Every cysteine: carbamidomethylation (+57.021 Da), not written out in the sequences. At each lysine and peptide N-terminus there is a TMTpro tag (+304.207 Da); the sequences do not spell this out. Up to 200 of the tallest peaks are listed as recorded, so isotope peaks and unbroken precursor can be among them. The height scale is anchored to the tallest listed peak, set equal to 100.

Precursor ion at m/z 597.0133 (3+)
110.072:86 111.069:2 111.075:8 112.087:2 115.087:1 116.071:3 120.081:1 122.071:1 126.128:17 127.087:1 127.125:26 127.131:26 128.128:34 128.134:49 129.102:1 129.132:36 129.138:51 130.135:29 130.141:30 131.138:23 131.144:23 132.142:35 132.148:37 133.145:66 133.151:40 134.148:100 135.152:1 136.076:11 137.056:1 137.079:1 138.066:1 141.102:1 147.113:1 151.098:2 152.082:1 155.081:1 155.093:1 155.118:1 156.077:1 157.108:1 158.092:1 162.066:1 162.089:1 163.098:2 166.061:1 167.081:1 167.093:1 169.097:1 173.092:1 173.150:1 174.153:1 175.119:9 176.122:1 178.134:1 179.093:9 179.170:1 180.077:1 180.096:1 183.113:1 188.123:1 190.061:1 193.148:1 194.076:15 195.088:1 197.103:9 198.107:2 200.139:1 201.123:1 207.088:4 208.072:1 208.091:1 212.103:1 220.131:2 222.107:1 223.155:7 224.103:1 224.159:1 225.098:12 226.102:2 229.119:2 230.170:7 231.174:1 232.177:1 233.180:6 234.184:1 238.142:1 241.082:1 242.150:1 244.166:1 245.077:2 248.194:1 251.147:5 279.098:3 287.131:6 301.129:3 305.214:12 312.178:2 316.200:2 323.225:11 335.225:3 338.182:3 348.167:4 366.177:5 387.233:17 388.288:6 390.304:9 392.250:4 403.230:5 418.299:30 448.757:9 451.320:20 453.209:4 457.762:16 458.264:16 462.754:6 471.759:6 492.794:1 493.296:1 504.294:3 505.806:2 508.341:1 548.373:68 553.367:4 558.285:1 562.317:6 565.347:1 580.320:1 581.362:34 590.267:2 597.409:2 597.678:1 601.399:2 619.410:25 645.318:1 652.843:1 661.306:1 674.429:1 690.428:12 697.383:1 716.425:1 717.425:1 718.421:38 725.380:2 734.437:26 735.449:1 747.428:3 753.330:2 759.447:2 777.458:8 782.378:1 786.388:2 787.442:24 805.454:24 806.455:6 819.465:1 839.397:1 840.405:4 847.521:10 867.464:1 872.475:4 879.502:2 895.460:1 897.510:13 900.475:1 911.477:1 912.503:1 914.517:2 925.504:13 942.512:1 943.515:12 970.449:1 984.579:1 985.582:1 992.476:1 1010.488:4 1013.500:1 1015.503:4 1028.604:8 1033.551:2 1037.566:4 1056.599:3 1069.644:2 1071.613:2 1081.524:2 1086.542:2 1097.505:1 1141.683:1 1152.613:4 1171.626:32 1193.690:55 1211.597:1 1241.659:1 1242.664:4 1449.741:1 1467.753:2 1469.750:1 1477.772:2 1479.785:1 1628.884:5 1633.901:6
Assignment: IYHSHIDAPK
Confidence in the match: high
Molecular formula: C70[13C]14H131N17[15N]4O21; Monoisotopic mass: 1788.0179 Da; Precursor mass error: +0.1 ppm; Intensity explained: 72%; Measured neutral mass: 1788.018 Da; Residues whose order the peaks leave open: none
Assigned peaks: 134.148 [reporter], 110.072 [H immonium], 548.373 [y(2)], 133.145 [reporter], 129.138 [reporter], 128.134 [reporter], 133.151 [reporter], 718.421 [b(3)], 132.148 [reporter], 129.132 [reporter], 132.142 [reporter], 128.128 [reporter], 581.362 [b(2)], 418.299 [b(1)], 130.141 [reporter], 130.135 [reporter], 734.437 [y(4)], 127.125 [reporter], 127.131 [reporter], 619.410 [y(3)], 805.454 [b(4)], 787.442 [b(4)-H2O], 131.144 [reporter], 131.138 [reporter], 451.320 [y(1)], 126.128 [reporter], 305.214 [intact tag], 690.428 [a(3)], 225.098 [int(HS)], 136.076 [Y immonium], 847.521 [y(5)], 390.304 [a(1)], 197.103 [int(HS-CO)], 111.075 [H immonium isotope], 777.458 [a(4)], 462.754 [b(5)-H2O++], 471.759 [b(5)++], 806.455 [b(4) isotope], 403.230 [b(4)++], 366.177 [int(HID)], 207.088 [int(HS-H2O)], 453.209 [int(SHID)], 553.367 [a(2)], 1152.613 [b(7)-H2O], 338.182 [int(SHI)], 301.129 [int(YH)], 601.399 [y(3)-H2O], 914.517 [a(5)], 226.102 [int(HS) isotope], 229.119 [int(ID)], 198.107 [int(HS-CO) isotope], 1071.613 [y(7)], 493.296 [y(6)++ isotope], 492.794 [y(6)++], 942.512 [b(5)], 135.152 [reporter], 137.079 [Y immonium isotope], 1241.659 [b(8)], 985.582 [y(6) isotope], 716.425 [y(4)-H2O], 984.579 [y(6)], 141.102 [int(AP-CO)], 201.123 [int(ID-CO)], 208.091 [int(HS-H2O) isotope], 169.097 [int(AP)]

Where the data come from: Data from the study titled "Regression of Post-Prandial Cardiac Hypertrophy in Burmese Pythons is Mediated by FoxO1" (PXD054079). Organism of origin: Python bivittatus. The sample: material: heart ventricle tissue; mixed: pooled feeding timepoints (TMT multiplex). Digestion of the proteins employed trypsin. Instrument for these spectra: Q Exactive HF-X. Peaks come from MaxQuant's processed lists, in which most multiply charged fragments are given as 1+.